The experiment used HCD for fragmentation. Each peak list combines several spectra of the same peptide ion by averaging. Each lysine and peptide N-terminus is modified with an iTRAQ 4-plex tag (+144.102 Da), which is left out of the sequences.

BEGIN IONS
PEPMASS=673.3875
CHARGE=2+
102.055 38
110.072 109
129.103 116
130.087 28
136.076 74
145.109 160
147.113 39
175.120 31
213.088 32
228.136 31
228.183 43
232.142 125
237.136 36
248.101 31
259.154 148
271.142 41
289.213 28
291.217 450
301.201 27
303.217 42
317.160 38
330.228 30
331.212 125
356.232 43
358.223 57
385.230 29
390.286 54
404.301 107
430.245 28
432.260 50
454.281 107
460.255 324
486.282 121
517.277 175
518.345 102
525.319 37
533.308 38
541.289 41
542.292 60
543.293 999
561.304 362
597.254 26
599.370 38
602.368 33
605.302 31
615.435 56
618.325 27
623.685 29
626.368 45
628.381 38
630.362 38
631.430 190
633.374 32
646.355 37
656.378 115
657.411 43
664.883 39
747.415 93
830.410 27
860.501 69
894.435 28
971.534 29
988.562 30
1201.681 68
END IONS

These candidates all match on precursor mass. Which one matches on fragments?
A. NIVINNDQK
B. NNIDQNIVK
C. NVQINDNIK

Answer: C, NVQINDNIK. Matched b and y ions per candidate: 2 for A, 5 for B and 11 for C.

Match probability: 99%
Peak labels:
291.22  y(1) +K
404.30  y(2) +I
518.35  y(3) +N
633.37  y(4) +D
747.42  y(5) +N
860.50  y(6) +I
988.56  y(7) +Q
259.15  b(1) +N
358.22  b(2) +V
486.28  b(3) +Q
599.37  b(4) +I
971.53  y(7)-17
330.23  a(2)
664.88  parent-17^2
145.11  whole tag